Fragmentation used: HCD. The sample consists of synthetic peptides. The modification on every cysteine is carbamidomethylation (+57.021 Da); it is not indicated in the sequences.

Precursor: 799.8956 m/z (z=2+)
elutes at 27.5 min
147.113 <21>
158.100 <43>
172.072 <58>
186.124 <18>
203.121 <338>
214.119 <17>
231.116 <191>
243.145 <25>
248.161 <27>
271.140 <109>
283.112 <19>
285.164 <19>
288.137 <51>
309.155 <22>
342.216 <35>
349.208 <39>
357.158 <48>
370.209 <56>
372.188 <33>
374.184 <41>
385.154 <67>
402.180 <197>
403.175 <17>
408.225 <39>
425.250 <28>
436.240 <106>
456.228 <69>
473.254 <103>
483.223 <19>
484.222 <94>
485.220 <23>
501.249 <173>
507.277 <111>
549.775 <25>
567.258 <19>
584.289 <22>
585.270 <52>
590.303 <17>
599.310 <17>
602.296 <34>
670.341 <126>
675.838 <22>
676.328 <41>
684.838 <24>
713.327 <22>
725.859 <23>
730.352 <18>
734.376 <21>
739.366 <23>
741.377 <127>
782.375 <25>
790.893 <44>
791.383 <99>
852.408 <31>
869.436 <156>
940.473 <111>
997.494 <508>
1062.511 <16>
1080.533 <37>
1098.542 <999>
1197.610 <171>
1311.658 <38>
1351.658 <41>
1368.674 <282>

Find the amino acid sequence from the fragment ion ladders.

From precursor m/z 799.8956 and charge 2+, the neutral mass comes to 1597.777 Da.

The y ions, taken from the C-terminus, build up from water plus a proton (19.018):
y1 147.113: +128.095 = K
y2 248.161: +101.048 = T
y3 349.208: +101.047 = T
y4 436.240: +87.032 = S
y5 507.277: +71.037 = A
y6 670.341: +163.064 = Y
y7 741.377: +71.036 = A
y8 869.436: +128.059 = Q
y9 940.473: +71.037 = A
y10 997.494: +57.021 = G
y11 1098.542: +101.048 = T
y12 1197.610: +99.068 = V
y13 1311.658: +114.048 = N
y14 1368.674: +57.016 = G
Between the last y ion and the whole peptide (MH+): 230.11 = possibly E + T, or M + V

b ions in order from the N-terminus, measured from a proton (1.007):
b2 231.116: +230.109 = possibly E + T, or M + V
b3 288.137: +57.021 = G
b4 402.180: +114.043 = N
b5 501.249: +99.069 = V
b6 602.296: +101.047 = T
b(n) 730.352: +128.056 = possibly Q, or A + G

Together the steps give [230.109]GNVTGAQAYASTTK, with each open stretch written as its mass.

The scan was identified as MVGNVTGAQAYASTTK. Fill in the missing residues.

230.109 Da is MV, whose residues add up to 230.109.
Whole peptide: calculated 1597.777 Da, measured 1597.777.

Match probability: 0.99
Identified fragments: [(147.113, "y1"), (248.161, "y2"), (349.208, "y3"), (436.240, "y4"), (507.277, "y5"), (670.341, "y6"), (741.377, "y7"), (869.436, "y8"), (940.473, "y9"), (997.494, "y10"), (1098.542, "y11"), (549.775, "y11++"), (1197.610, "y12"), (599.310, "y12++"), (1311.658, "y13"), (1368.674, "y14"), (684.838, "y14++"), (734.376, "y15++"), (231.116, "b2"), (288.137, "b3"), (402.180, "b4"), (501.249, "b5"), (602.296, "b6"), (730.352, "b8"), (852.408, "y8-NH3"), (1080.533, "y11-H2O"), (590.303, "y12-H2O++"), (1351.658, "y14-NH3"), (675.838, "y14-H2O++"), (676.328, "y14-NH3++"), (725.859, "y15-NH3++"), (385.154, "b4-NH3"), (484.222, "b5-NH3"), (584.289, "b6-H2O"), (585.270, "b6-NH3"), (713.327, "b8-NH3"), (203.121, "a2"), (374.184, "a4"), (473.254, "a5"), (790.893, "prec-H2O++"), (791.383, "prec-NH3++"), (172.072, "internal GN"), (186.124, "internal NV-CO"), (214.119, "internal NV"), (271.140, "internal VGN"), (370.209, "internal VGNV"), (372.188, "internal GNVT")]